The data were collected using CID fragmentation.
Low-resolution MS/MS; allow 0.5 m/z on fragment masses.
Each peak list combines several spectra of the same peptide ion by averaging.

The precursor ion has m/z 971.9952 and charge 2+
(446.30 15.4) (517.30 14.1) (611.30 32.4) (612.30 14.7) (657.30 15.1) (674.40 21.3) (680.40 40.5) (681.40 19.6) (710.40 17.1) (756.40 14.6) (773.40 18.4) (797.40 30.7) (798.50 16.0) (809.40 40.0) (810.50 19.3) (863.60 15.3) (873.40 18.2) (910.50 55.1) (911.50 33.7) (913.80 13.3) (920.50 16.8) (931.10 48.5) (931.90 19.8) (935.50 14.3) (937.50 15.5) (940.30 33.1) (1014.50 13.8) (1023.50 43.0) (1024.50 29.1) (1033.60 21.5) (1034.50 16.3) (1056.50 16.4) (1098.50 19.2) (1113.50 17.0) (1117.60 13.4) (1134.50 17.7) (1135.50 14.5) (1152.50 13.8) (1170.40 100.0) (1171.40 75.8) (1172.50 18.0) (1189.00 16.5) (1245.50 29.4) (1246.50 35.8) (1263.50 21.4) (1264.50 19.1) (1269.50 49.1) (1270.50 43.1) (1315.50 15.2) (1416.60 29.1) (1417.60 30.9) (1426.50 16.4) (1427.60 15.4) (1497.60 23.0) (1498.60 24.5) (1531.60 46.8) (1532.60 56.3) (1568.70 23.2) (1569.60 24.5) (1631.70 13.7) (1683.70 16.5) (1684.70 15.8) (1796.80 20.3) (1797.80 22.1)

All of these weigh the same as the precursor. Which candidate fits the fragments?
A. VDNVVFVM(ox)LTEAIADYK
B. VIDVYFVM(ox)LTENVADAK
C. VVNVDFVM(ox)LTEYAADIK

C
b and y ions matched in the spectrum: 14 for A, 1 for B and 22 for C.

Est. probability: 99%
Ions assigned: 446.30: y4; 517.30: y5; 680.40: y6; 809.40: y7; 910.50: y8; 1023.50: y9; 1170.40: y10; 1269.50: y11; 1416.60: y12; 1531.60: y13; 674.40: b6; 773.40: b7; 920.50: b8; 1033.60: b9; 1134.50: b10; 1263.50: b11; 1426.50: b12; 1497.60: b13; 1568.70: b14; 1683.70: b15; 1796.80: b16; 1152.50: y10-H2O; 657.30: b6-NH3; 756.40: b7-NH3; 1117.60: b10-NH3; 1245.50: b11-H2O; 1246.50: b11-NH3; 681.40: y6 iso1; 810.50: y7 iso1; 911.50: y8 iso1; 1024.50: y9 iso1; 1034.50: b9 iso1; 1135.50: b10 iso1; 1171.40: y10 iso1; 1264.50: b11 iso1; 1270.50: y11 iso1; 1417.60: y12 iso1; 1427.60: b12 iso1; 1498.60: b13 iso1; 1569.60: b14 iso1; 1684.70: b15 iso1; 1797.80: b16 iso1